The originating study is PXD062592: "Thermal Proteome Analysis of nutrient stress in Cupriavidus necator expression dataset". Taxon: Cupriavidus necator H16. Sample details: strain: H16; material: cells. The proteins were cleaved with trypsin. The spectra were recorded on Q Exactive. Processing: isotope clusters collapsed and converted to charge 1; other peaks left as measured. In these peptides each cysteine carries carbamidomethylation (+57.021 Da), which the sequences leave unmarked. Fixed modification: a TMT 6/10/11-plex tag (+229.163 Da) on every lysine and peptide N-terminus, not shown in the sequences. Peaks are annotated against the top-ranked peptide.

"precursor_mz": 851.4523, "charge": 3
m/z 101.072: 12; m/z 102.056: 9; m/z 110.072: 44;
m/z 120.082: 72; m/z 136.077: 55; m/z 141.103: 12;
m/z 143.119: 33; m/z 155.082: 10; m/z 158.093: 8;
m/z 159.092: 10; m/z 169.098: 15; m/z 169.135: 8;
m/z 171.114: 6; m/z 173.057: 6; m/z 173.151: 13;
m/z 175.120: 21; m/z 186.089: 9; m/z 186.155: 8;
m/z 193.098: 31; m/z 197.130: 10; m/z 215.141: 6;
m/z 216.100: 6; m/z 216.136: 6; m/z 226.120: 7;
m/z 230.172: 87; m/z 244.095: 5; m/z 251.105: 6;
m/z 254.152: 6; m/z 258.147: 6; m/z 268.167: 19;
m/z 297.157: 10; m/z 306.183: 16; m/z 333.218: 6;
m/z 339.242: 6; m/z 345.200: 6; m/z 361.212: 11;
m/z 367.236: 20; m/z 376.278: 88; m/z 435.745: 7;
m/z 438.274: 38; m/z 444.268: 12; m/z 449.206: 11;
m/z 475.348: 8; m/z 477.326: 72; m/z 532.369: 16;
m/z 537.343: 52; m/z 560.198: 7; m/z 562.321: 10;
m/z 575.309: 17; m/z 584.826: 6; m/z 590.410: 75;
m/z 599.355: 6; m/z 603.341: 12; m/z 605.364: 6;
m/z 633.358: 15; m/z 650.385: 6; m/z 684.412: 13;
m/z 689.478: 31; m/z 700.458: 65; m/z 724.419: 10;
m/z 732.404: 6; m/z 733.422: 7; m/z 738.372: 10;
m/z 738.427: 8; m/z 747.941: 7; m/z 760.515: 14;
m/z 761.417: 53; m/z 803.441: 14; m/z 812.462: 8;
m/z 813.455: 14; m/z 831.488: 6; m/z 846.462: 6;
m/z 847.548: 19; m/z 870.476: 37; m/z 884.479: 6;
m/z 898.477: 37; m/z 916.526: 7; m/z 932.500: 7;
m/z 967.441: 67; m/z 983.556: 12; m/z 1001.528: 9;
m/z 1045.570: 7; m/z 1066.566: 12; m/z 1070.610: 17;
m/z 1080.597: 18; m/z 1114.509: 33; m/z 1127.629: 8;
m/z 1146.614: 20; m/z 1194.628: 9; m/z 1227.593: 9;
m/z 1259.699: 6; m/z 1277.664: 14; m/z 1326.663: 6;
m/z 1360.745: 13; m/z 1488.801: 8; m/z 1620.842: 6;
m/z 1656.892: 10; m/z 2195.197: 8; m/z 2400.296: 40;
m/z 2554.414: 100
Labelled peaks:
376.278	y_1 +K
475.348	y_2 +V
532.369	y_3 +G
700.458	y_5 +PA
1070.610	y_9
1127.629	y_10 +G
345.200	b_1 +D
444.268	b_2 +V
575.309	b_3 +M
738.372	b_4 +Y
967.441	b_6 +ND
1114.509	b_7 +F
1227.593	b_8 +I
1326.663	b_9 +V
226.120	int(GPA)
254.152	int(VGP)
120.082	immonium F
136.077	immonium Y
230.172	intact tag
Plausible peptides: {"DVMYNDFIVVGPASDPAGVK": "confident, 99%"}
Modifications: only the fixed ones
Formula: C110[13C]8H184N24[15N]2O34S
Precursor mass error: -1.9 ppm
Explained intensity: 31%
Bonds covered: 14 of 19
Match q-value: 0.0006
Protein: ABC-type transporter, periplasmic component: SulT family (H16_A1019, Q0KCW0)
Residues: 106-125
Organism: Cupriavidus necator
Observed mass: 2551.335 Da